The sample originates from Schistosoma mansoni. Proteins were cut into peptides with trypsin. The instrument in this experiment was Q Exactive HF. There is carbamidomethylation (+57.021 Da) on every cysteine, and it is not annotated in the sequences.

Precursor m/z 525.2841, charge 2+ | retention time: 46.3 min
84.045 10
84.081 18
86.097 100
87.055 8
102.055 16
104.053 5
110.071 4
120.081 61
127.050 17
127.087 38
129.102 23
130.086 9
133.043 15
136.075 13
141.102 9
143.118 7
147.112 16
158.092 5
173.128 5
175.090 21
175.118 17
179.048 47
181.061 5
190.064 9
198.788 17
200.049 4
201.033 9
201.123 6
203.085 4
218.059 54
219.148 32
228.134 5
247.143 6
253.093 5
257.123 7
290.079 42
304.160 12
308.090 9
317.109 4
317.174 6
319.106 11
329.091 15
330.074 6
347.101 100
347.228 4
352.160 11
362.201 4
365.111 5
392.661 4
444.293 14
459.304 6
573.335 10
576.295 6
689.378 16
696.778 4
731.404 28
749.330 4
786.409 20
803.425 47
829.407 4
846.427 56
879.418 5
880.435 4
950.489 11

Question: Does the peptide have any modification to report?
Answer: None.

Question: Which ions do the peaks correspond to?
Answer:
y(1)	147.112
y(3)	347.228
y(5)	576.295
y(6)	689.378
y(7)	803.425
y(8)	950.489
b(2)	247.143
y(1)-H2O	129.102
y(1)-NH3	130.086
a(2)	219.148
int NDS	317.109
immonium K-NH3	84.081
immonium L/I	86.097
immonium N	87.055
immonium F	120.081

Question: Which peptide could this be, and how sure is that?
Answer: VFNLNDSIK
How sure: 0.99
Not ruled out: none